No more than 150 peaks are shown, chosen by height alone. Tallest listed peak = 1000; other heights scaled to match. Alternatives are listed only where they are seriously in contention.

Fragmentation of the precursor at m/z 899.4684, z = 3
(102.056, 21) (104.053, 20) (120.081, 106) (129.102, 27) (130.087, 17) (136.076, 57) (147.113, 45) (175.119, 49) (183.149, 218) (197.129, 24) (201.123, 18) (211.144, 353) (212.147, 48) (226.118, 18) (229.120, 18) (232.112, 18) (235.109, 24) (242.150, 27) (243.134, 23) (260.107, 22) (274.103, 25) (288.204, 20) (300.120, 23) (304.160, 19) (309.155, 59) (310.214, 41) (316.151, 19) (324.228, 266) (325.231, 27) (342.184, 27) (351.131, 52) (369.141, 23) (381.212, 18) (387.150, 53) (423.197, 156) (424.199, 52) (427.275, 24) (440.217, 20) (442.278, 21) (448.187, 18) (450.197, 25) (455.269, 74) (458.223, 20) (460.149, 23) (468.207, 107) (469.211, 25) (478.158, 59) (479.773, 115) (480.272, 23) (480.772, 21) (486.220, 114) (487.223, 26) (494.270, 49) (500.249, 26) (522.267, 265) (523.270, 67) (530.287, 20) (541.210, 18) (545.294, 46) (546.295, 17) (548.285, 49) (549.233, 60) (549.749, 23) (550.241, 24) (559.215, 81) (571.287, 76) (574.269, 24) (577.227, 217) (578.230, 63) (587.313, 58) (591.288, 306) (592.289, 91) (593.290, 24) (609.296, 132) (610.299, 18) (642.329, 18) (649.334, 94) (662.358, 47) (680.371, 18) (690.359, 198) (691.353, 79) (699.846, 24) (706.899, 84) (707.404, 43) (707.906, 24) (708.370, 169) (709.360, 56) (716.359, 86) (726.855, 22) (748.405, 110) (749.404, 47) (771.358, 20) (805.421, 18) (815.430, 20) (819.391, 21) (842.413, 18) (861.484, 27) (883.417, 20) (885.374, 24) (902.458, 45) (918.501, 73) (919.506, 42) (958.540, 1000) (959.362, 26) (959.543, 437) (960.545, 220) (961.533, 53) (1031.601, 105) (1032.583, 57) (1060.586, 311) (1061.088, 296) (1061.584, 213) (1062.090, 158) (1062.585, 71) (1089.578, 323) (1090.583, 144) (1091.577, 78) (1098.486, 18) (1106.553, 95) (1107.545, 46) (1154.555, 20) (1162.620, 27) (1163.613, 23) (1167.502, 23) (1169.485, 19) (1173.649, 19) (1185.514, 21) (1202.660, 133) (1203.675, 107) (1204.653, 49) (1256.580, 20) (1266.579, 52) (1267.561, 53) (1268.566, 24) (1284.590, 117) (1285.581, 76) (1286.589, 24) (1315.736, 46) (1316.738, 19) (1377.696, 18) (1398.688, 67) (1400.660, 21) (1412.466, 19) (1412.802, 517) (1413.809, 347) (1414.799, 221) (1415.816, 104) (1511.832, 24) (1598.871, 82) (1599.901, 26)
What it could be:
1) ESTC(cam)VPPNNVSVPLLMPLVTLMER | 99%
Precursor mass error: +3.2 ppm; Share of listed intensity explained: 66%; Bonds covered: 16 of 23; Measured neutral mass: 2695.383 Da
Peak labels:
* 958.540 = y8
* 1412.802 = y12
* 959.543 = y8 M+1
* 211.144 = int PL
* 1413.809 = y12 M+1
* 1089.578 = y9
* 1060.586 = y19²⁺
* 1061.088 = y19²⁺ M+1
* 324.228 = int PLL
* 522.267 = int PPNNV
* 960.545 = y8 M+2
* 183.149 = int PL-CO
* 577.227 = b5
* 1061.584 = y19²⁺ M+2
* 1062.090 = y19²⁺ M+3
* 423.197 = int PPNN
* 1090.583 = y9 M+1
* 1202.660 = y10
* 609.296 = int PPNNVS
* 1284.590 = b12
* 479.773 = y8²⁺
* 748.405 = y6
* 649.334 = y5
* 706.899 = y12²⁺
* 559.215 = b5-H2O
* 1091.577 = y9 M+2
* 455.269 = int PLLM
* 523.270 = int PPNNV M+1
* 578.230 = b5 M+1
* 549.233 = a5
* 478.158 = b4
* 309.155 = int PPN
* 1267.561 = b12-NH3
* 424.199 = int PPNN M+1
* 1266.579 = b12-H2O
* 548.285 = y4
* 175.119 = y1
* 212.147 = int PL M+1
* 749.404 = y6 M+1
* 545.294 = y9²⁺
* 1315.736 = y11
* 707.404 = y12²⁺ M+1
* 310.214 = int VPL
* 342.184 = int LMP
* 861.484 = y7
* 325.231 = int PLL M+1
* 1268.566 = b12-NH3 M+1
* 707.906 = y12²⁺ M+2
* 197.129 = int VP
* 885.374 = b8
* 550.241 = a5 M+1
* 480.272 = y8²⁺ M+1
* 300.120 = b3-H2O
* 460.149 = b4-H2O
* 1167.502 = b11-H2O
* 260.107 = int C(cam)V
* 102.056 = a1
* 1185.514 = b11
* 480.772 = y8²⁺ M+2
* 104.053 = Imm-M
* 1316.738 = y11 M+1
* 304.160 = y2
* 1098.486 = b10
* 448.187 = int STC(cam)V
* 201.123 = int VT
* 610.299 = int PPNNVS M+1
* 232.112 = int C(cam)V-CO

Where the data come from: The sample is from Homo sapiens. Sample conditions: material: cell line; strain: IOSE7675. Proteolysis: trypsin. The spectra were recorded with HCD fragmentation.